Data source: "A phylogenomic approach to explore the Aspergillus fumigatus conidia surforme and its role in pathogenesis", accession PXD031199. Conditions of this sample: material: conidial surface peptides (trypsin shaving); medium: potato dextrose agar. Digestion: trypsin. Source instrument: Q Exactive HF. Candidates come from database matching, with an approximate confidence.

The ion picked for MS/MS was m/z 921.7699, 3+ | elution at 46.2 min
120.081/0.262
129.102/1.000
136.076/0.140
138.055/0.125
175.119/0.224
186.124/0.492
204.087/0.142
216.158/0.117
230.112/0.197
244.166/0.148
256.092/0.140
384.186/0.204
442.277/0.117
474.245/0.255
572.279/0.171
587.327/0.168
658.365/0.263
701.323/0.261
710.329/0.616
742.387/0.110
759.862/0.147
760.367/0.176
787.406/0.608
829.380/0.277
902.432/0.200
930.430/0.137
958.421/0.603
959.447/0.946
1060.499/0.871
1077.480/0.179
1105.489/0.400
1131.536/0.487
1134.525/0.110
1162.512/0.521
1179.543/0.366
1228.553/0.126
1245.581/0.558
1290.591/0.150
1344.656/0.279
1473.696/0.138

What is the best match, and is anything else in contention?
{"GSEAARAGEEFGKEVNATGDEAINNAR": "99%"}

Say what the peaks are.
y1: 175.12
y4: 474.25
y5: 587.33
y6: 658.37
y7: 787.41
y8: 902.43
y9: 959.45
y10: 1060.50
y11: 1131.54
y12: 1245.58
y13: 1344.66
y14: 1473.70
b6: 572.28
b9: 829.38
b10: 958.42
b11: 1105.49
b12: 1162.51
b14 2+: 710.33
b15 2+: 759.86
y12-NH3: 1228.55
b3-H2O: 256.09
b14-H2O 2+: 701.32
a10: 930.43
a12: 1134.53
int(GK): 186.12
int(ATG): 230.11
imm(F): 120.08
b15 2+ M+1: 760.37

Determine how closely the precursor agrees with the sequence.
Using the theoretical m/z of 921.7691, one obtains an error of +0.8 ppm.

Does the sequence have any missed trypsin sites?
The chain stayed uncut after R6 and K13, which makes 2.